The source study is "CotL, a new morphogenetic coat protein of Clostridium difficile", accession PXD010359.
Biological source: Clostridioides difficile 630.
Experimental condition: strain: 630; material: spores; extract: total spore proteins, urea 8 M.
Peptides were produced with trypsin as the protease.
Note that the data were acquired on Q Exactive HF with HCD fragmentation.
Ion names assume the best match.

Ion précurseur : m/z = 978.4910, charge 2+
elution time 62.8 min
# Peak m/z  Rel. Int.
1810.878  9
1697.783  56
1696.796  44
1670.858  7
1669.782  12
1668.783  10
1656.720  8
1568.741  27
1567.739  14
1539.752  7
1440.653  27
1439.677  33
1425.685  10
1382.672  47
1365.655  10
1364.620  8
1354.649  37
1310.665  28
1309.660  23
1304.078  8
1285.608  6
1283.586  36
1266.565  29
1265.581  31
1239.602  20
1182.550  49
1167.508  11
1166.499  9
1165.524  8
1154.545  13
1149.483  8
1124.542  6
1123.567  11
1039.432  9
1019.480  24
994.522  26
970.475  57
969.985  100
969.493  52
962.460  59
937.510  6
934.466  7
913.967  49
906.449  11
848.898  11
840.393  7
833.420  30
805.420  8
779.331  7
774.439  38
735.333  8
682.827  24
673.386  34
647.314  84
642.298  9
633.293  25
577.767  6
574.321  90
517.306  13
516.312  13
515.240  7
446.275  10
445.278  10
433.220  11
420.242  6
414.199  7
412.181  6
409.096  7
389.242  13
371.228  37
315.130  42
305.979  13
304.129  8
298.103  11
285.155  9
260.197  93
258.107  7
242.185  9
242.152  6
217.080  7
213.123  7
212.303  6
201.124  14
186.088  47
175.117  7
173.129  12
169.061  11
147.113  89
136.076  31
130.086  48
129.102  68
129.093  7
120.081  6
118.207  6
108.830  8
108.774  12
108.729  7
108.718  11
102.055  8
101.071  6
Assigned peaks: 969.985 (prec-NH3++), 260.197 (y2), 574.321 (y5), 147.113 (y1), 647.314 (b5), 129.102 (y1-H2O), 962.460 (b8), 969.493 (prec-H2O++), 1182.550 (b10), 913.967 (y16++), 130.086 (y1-NH3), 186.088 (internal GQ), 1382.672 (b12), 1696.796 (b15), 315.130 (internal GQE), 774.439 (y7), 371.228 (y3-H2O), 1283.586 (b11), 673.386 (y6), 1439.677 (b13), 136.076 (imm(Y)), 1265.581 (b11-H2O), 833.420 (b7), 1266.565 (b11-NH3), 1310.665 (y12 isotope), 994.522 (y9), 633.293 (b11-H2O++), 682.827 (b12-H2O++), 1019.480 (b9), 1309.660 (y12), 1567.739 (b14), 201.124 (internal TV), 1154.545 (a10), 517.306 (y4), 389.242 (y3), 173.129 (internal TV-CO), 1669.782 (a15 isotope), 848.898 (b15++), 433.220 (b3), 1123.567 (y10), 1365.655 (b12-NH3), 1668.783 (a15), 285.155 (internal VGQ), 642.298 (b11++), 242.185 (y2-H2O), 102.055 (a1), 805.420 (a7), 1165.524 (b10-NH3), 1539.752 (a14), 414.199 (internal VGQE), 258.107 (internal QE), 840.393 (b15-NH3++), 934.466 (a8), 101.071 (imm(Q)), 120.081 (imm(F)), 937.510 (y8)
Putative IDs:
* EFRVDSVEGYTVGQEIK, near certain
Modified residues: none
Elemental formula: C86H134N22O30
Theoretical neutral mass: 1954.9636 Da
Precursor mass error: +2.0 ppm
Matched intensity: 75%
Protein: Large ribosomal subunit protein uL3 (rplC, Q18CG0)
Residues: 80-96
Species: Clostridioides difficile
Order not fixed by the main ion series: F2-R3, V4-D5, S6-V7